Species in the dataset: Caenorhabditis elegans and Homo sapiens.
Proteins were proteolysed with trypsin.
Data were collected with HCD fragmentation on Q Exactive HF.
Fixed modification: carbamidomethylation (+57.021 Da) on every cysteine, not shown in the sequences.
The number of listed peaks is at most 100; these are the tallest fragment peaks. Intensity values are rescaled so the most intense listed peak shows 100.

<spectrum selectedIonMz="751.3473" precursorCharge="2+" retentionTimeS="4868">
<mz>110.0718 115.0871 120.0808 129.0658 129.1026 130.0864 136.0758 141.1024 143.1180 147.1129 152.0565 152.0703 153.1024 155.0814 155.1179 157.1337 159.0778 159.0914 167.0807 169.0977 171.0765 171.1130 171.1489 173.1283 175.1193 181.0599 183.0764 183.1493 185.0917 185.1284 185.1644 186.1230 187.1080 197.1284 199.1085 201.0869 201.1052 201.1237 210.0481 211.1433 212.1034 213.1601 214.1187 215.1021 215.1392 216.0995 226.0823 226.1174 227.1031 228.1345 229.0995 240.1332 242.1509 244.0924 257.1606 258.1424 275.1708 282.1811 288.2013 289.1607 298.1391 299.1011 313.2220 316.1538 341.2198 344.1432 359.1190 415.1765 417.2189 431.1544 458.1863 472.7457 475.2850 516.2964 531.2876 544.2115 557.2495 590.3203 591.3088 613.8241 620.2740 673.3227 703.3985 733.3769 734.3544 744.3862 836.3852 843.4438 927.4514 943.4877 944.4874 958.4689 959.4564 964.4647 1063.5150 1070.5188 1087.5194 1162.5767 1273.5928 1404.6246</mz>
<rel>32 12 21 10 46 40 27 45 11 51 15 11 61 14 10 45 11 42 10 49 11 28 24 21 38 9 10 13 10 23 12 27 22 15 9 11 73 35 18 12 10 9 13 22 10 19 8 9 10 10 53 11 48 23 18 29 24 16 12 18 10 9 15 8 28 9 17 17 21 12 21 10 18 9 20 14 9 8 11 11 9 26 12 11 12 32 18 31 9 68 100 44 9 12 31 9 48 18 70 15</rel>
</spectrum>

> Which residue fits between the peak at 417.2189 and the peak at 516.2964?
With a residue mass of 99.0684, valine (V) matches the gap of 99.0775.

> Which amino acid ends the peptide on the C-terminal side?
The residue is arginine (R).

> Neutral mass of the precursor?
1500.680 Da, the result of (m/z minus 1.00728) times 2.

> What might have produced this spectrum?
PMWEDVNNVQGGR - 0.99

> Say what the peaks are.
175.1193 y1+ | 289.1607 y3+ | 417.2189 y4+ | 516.2964 y5+ | 744.3862 y7+ | 843.4438 y8+ | 958.4689 y9+ | 1087.5194 y10+ | 1273.5928 y11+ | 1404.6246 y12+ | 229.0995 b2+ | 415.1765 b3+ | 544.2115 b4+ | 201.1052 a2+ | 344.1432 int EDV | 431.1544 int WED | 458.1863 int EDVN | 159.0914 immonium W